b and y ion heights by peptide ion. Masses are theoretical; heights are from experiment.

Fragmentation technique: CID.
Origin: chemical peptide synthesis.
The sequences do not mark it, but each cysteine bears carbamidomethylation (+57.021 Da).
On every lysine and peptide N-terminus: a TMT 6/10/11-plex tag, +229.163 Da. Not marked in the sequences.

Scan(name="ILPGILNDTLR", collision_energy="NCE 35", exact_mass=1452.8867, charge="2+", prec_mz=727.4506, mz=[288.203, 343.254, 389.251, 456.338, 499.785, 504.278, 553.391, 556.327, 610.413, 618.321, 731.405, 836.581, 844.489, 901.510, 950.624, 998.563, 1065.651, 1111.647, 1166.698, 1279.782], ab=[10, 430, 270, 589, 30, 20, 10, 30, 80, 20, 20, 70, 20, 60, 30, 999, 260, 360, 30, 50], ann=["y2", "b1", "y3", "b2", "y9^2", "y4", "b3", "y10^2", "b4", "y5", "y6", "b6", "y7", "y8", "b7", "y9", "b8", "y10", "b9", "b10"])

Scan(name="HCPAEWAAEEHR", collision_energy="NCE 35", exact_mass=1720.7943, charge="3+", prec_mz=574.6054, mz=[175.119, 264.134, 312.178, 321.154, 348.178, 356.672, 367.229, 412.700, 441.220, 449.712, 505.739, 514.233, 527.260, 541.258, 549.752, 576.777, 598.278, 624.313, 641.300, 678.294, 695.350, 705.819, 712.337, 774.349, 824.392, 898.417, 1010.472, 1027.459, 1081.509, 1098.496], ab=[40, 50, 270, 30, 300, 60, 110, 460, 300, 100, 539, 50, 330, 999, 30, 20, 90, 20, 879, 60, 120, 130, 579, 120, 400, 290, 50, 100, 30, 10], ann=["y1", "b2^2", "y2", "y5^2", "b4^2", "y6^2", "b1", "b5^2", "y3", "y7^2", "b6^2", "y8^2", "b2", "b7^2", "y9^2", "b8^2", "y10^2", "b3", "y5", "y11^2", "b4", "b10^2", "y6", "b11^2", "b5", "y7", "b6", "y8", "b7", "y9"])

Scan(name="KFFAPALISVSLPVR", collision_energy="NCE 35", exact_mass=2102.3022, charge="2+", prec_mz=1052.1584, mz=[371.240, 484.324, 571.356, 587.428, 617.392, 670.425, 673.934, 717.450, 734.497, 757.457, 758.948, 766.984, 810.500, 870.541, 881.565, 915.568, 952.602, 965.103, 983.625, 1120.692, 1151.715, 1222.752, 1233.776, 1346.860, 1369.820, 1433.892, 1516.889, 1532.960, 1619.993, 1733.077, 1929.198], ab=[70, 40, 90, 529, 500, 60, 320, 270, 330, 340, 40, 30, 160, 140, 629, 50, 799, 90, 100, 130, 999, 509, 170, 210, 509, 70, 769, 70, 110, 80, 90], ann=["y3", "y4", "y5", "b1", "b7^2", "y6", "b8^2", "b9^2", "b2", "y7", "y14^2", "b10^2", "b11^2", "y8", "b3", "b13^2", "b4", "b14^2", "y9", "b6", "y11", "y12", "b7", "b8", "y13", "b9", "y14", "b10", "b11", "b12", "b14"])